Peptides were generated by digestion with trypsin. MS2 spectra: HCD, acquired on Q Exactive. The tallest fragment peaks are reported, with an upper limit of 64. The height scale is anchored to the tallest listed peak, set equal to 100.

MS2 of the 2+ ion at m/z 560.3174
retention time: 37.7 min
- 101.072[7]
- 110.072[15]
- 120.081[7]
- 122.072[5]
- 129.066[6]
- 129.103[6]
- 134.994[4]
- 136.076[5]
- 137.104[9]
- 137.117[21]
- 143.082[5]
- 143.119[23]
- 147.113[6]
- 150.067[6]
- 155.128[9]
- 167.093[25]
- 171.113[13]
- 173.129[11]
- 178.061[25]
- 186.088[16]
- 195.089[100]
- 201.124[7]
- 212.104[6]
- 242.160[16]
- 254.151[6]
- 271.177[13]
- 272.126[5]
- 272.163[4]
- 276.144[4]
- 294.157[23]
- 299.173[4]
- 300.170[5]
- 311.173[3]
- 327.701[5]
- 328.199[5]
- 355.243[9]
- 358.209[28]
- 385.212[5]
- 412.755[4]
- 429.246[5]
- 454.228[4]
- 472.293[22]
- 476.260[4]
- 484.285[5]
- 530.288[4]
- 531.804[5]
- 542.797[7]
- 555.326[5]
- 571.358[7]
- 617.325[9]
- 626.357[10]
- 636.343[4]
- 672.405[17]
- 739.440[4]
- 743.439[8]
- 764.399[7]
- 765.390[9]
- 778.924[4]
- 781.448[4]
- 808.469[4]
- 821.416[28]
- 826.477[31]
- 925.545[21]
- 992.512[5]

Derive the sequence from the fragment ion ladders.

The neutral mass calculated from the precursor m/z 560.3174 and charge 2+ is 1118.620 Da.

y series, C-terminal end first, starting from the mass of water plus a proton (19.018):
y1 155.128: +136.110 = K(+8.01)
y2 242.160: +87.032 = S
y3 355.243: +113.083 = L/I
y4 484.285: +129.042 = E
y5 555.326: +71.041 = A
y6 626.357: +71.031 = A
y7 739.440: +113.083 = L/I
y8 826.477: +87.037 = S
y9 925.545: +99.068 = V
Delta (MH+ - last y): 194.08 = perhaps G + H (order unknown)

b ladder as read from the N-terminus, with a proton (1.007) as the base:
b2 195.089: +194.082 = perhaps G + H (order unknown)
b3 294.157: +99.068 = V
b ion 636.343: +342.186 = perhaps R + W (order unknown)
b ion 765.390: +129.047 = E
Beyond the last b ion, up to the whole peptide (MH+, less water): 336.23 = an unresolved gap

These steps get as far as [194.082]VSLAAELSK[Label:13C(6)15N(2)], leaving the gaps open. Mass does not tell L from I, so L stands for either.

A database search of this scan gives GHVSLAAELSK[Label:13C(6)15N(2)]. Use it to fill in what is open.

The gap of 194.082 is GH, calculated 194.080.
Calculated mass 1118.618 Da; observed 1118.620 Da.

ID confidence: 0.99
Assigned peaks: 155.13 y(1)+, 242.16 y(2)+, 355.24 y(3)+, 484.29 y(4)+, 555.33 y(5)+, 626.36 y(6)+, 739.44 y(7)+, 826.48 y(8)+, 925.55 y(9)+, 531.80 y(10)++, 195.09 b(2)+, 294.16 b(3)+, 636.34 b(7)+, 765.39 b(8)+, 137.12 y(1)-H2O+, 808.47 y(8)-H2O+, 276.14 b(3)-H2O+, 476.26 b(5)-H2O+, 167.09 a(2)+, 143.08 AA internal, 173.13 SL-CO internal, 201.12 SL internal, 254.15 SLA-H2O internal, 272.13 AAE internal, 272.16 SLA internal, 110.07 immonium H